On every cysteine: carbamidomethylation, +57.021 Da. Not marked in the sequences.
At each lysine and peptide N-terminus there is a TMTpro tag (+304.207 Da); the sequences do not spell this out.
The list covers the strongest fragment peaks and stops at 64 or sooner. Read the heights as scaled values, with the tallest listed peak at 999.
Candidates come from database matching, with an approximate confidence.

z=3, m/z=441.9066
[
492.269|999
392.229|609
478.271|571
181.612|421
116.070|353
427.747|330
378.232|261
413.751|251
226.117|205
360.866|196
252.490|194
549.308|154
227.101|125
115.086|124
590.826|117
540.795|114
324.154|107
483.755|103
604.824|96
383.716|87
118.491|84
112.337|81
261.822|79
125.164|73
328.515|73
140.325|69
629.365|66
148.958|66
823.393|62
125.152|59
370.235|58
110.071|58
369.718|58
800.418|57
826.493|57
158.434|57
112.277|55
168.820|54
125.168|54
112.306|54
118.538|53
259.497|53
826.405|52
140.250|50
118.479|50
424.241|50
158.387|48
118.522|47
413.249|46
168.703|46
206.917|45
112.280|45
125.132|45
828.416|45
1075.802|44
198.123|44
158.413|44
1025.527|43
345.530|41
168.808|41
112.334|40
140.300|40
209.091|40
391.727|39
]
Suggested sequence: RQGHAEPQP
Est. probability: 0.98
Not ruled out: none
Formula: C50[13C]7H91N17[15N]2O17
Precursor mass error: -2.7 ppm
Share of listed intensity explained: 42%
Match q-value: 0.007
Species: Homo sapiens
Measured neutral mass: 1322.698 Da
Order not fixed by the main ion series: R1-H4
Identified fragments: imm H (110.07), y1 (116.07), y2-H2O (226.12), y2-NH3 (227.10), y3-NH3 (324.15), b4-NH3++ (383.72), b4++ (392.23), b5++ (427.75), b6-NH3++ (483.76), b6++ (492.27), b7++ (540.80), b8++ (604.82), b3-NH3 (629.37)

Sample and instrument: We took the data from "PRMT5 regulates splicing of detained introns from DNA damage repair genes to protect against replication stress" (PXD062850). The sample is from Homo sapiens. Sample conditions: material: Merkel cell carcinoma cells. The peptides result from digestion with trypsin. The peptide ions were fragmented by HCD; the mass spectrometer was Orbitrap Eclipse.